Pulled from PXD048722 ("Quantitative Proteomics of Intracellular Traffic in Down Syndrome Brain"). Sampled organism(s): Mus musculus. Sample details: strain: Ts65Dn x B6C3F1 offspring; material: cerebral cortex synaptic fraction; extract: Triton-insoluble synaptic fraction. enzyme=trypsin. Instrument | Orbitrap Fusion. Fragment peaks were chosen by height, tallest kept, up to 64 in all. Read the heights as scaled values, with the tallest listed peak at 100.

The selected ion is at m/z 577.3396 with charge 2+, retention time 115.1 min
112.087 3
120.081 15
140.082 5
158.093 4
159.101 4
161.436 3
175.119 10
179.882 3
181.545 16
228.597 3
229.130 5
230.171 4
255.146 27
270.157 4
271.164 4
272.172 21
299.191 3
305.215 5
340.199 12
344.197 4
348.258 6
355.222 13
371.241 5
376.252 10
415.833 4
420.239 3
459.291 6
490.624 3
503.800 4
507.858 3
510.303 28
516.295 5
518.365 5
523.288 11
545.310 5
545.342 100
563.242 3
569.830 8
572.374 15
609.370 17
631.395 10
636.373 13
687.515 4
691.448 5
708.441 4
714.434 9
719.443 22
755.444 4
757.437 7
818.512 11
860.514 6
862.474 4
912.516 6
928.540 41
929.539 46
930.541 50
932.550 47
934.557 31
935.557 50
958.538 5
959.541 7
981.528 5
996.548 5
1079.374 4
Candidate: [TMTpro]-AM[Oxidation]LFVPR
Assignment confidence: confident, 99%
Modified residues: a TMTpro tag on the N-terminus and oxidation on M2
Share of listed intensity explained: 38%
Backbone bonds with an ion: 6 of 6
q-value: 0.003
From protein: Xaa-Pro aminopeptidase 3 (Xpnpep3, B7ZMP1)
Organism: Mus musculus
Annotated peaks:
- 112.087: imm(R-NH3)
- 120.081: imm(F)
- 158.093: y1-NH3
- 175.119: y1
- 255.146: y2-NH3
- 272.172: y2
- 305.215: tag ion
- 348.258: a1
- 371.241: y3
- 376.252: b1
- 459.291: b2-CH4SO
- 523.288: b2
- 545.342: prec-CH4SO(2+)
- 572.374: b3-CH4SO
- 631.395: y5
- 636.373: b3
- 714.434: y6-CH4SO
- 719.443: b4-CH4SO
- 818.512: b5-CH4SO